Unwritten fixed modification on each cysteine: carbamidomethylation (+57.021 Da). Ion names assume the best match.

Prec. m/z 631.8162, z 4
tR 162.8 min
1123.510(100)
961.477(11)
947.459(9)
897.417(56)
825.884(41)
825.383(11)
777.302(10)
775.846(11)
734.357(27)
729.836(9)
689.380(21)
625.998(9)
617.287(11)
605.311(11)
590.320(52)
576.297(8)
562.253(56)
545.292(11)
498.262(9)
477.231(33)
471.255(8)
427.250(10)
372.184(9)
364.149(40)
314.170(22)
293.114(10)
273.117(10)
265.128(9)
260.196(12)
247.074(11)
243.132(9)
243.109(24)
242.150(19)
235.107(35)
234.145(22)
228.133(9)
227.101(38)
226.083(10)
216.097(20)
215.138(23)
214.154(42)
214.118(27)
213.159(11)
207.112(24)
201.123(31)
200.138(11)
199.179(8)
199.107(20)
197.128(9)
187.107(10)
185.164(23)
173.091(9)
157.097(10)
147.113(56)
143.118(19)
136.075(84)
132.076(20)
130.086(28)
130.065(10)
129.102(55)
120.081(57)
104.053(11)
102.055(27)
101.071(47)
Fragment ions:
101.071 imm(Q)
102.055 imm(E)
129.102 y1-H2O+
130.086 y1-NH3+
136.075 imm(Y)
147.113 y1+
157.097 int GV
185.164 int LV-CO
187.107 int VS
199.107 int PE-CO
201.123 int IS
207.112 a2+
213.159 int LV
214.118 int VN
215.138 int EL-CO
216.097 int SQ
227.101 int PE
234.145 y2+
235.107 b2+
243.109 int NQ
243.132 int EL
273.117 int SQG
293.114 int EY
314.170 int AEL
364.149 b3+
372.184 int VSQG
427.250 int AELL
477.231 b4+
562.253 y9++
590.320 b5+
605.311 y5+
617.287 y10-H2O++
689.380 b6+
734.357 y6+
897.417 y7+
1123.510 y9+
Proposed peptide: YAELLVSQGVVNQPEYEEEISK
Probability: 99%
Competing matches: none
Modified residues: none; Molecular formula: C112H174N26O40; Calculated monoisotopic mass: 2523.2381 Da; Precursor mass error: -0.9 ppm; Cleavages seen: 11 of 21; Taxon: Homo sapiens; Precursor neutral mass: 2523.236 Da

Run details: Taxonomy: Homo sapiens. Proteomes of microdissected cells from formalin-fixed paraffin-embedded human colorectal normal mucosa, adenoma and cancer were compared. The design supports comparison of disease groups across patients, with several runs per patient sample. Sample details: material: colorectal tissue, microdissected cells (FFPE); clinical group: normal mucosa. Proteins were subjected to digestion with trypsin. Which fragmentation method? HCD.